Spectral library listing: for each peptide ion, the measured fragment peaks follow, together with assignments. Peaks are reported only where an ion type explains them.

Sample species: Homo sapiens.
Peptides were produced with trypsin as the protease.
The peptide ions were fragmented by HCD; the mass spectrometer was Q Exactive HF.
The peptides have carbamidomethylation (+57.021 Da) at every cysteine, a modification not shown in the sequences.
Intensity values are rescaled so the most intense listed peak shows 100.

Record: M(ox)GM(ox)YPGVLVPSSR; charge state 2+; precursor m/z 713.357
136.076 38 imm. Y
175.120 40 y1
205.063 12 b2
288.103 17 b3-CH4SO
352.100 54 b3
446.239 73 y4
545.313 15 y5
658.396 18 y6
681.353 9 prec-CH4SO²⁺
814.471 10 y8
911.535 100 y9
1074.594 21 y10
Match confidence: confident

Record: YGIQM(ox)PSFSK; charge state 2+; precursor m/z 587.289
84.045 12 imm. Q-NH3
84.082 16 imm. K-NH3
86.097 100 imm. L/I
101.072 18 imm. Q
120.081 20 imm. F
129.103 23 y1-H2O
130.087 8 y1-NH3
136.077 64 imm. Y
147.114 12 y1
221.093 12 b2
234.148 6 y2
565.301 27 y5
712.341 7 y6
823.371 5 y7-NH3
840.391 5 y7
1010.499 4 y9
Match confidence: confident